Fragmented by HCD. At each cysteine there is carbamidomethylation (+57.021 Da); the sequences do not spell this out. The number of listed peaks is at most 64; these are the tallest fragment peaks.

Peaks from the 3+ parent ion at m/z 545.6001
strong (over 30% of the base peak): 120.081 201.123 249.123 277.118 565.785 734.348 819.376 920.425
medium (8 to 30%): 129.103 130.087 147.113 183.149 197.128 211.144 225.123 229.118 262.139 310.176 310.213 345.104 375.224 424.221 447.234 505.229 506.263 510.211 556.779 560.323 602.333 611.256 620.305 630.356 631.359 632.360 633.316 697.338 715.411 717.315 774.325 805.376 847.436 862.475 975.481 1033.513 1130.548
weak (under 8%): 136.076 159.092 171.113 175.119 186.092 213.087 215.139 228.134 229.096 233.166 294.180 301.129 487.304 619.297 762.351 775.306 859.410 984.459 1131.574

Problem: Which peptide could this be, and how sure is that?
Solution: FELDPLTGEWHYK, probability 99%

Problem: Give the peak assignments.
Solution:
  120.081 imm(F)
  129.103 y1-H2O
  130.087 y1-NH3
  136.076 imm(Y)
  147.113 y1
  159.092 imm(W)
  183.149 internal PL-CO
  197.128 internal LT-H2O
  201.123 internal LD-CO
  211.144 internal PL
  213.087 internal DP
  215.139 internal LT
  229.118 internal LD
  249.123 a2
  277.118 b2
  301.129 internal HY
  310.176 y2
  447.234 y3
  505.229 b4
  510.211 internal GEWH
  556.779 y9-H2O^2
  565.785 y9^2
  633.316 y4
  762.351 y5
  819.376 y6
  920.425 y7
  984.459 b9-H2O
  1033.513 y8

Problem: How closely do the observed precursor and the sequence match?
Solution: Using the theoretical m/z of 545.5998, one obtains an error of +0.5 ppm.

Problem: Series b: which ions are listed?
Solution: b2 and b4.

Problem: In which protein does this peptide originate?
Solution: Oxysterol-binding protein-related protein 8 (OSBPL8, Q9BZF1), residues 732 to 744.

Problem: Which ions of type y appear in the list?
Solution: y1, y2, y3, y4, y5, y6, y7, y8 and y9.